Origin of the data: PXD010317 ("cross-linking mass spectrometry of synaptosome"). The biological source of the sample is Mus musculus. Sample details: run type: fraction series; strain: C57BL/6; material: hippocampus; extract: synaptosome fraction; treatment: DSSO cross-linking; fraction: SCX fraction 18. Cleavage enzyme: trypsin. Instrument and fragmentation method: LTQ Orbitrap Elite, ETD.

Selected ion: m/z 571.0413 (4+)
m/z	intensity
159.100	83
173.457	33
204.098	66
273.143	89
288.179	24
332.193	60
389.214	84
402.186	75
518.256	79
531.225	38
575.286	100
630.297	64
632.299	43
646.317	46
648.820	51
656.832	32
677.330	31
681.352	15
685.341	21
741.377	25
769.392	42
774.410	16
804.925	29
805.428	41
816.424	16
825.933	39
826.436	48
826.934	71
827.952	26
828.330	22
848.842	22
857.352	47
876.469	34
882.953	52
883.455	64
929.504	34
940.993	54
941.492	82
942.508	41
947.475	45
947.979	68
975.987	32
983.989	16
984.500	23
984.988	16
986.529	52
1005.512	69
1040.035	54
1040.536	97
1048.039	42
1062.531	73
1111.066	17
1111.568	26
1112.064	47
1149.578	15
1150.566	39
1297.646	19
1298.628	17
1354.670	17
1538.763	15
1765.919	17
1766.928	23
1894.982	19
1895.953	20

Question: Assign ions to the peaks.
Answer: 646.317 (y5+), 774.410 (y6+ +K), 159.100 (z1+ +R), 273.143 (z2+ +N), 402.186 (z3+ +E), 531.225 (z4+ +E), 630.297 (z5+ +V), 575.286 (z9++), 648.820 (z10++ +F), 677.330 (z11++ +G), 769.392 (z13++ +AI), 825.933 (z14++ +L), 882.953 (z15++ +N), 947.475 (z16++ +E), 975.987 (z17++ +G), 1040.035 (z18++ +K), 204.098 (c2+ +EG), 332.193 (c3+ +K), 389.214 (c4+ +G), 518.256 (c5+ +E), 632.299 (c6+ +N), 816.424 (c8+ +LA), 929.504 (c9+ +I), 986.529 (c10+ +G), 681.352 (c13++ +FDI), 826.934 (c15++ +YK), 876.469 (c16++ +V), 940.993 (c17++ +E), 1005.512 (c18++ +E), 1062.531 (c19++ +N), 1150.566 (z9+H+), 1297.646 (z10+H+), 1354.670 (z11+H+), 1765.919 (z15+H+), 826.436 (z14++ iso1), 883.455 (z15++ iso1), 941.492 (c17++ iso1), 947.979 (z16++ iso1), 1040.536 (z18++ iso1), 1766.928 (z15+H+ iso1)

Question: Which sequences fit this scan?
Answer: EGKGENLAIGFDIYKVEENR (near certain, 99%)

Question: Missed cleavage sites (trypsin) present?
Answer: Missed after K3 and K15; count 2.

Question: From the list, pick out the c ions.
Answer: c2, c3, c4, c5, c6, c8, c9, c10, c13, c15, c16, c17, c18 and c19.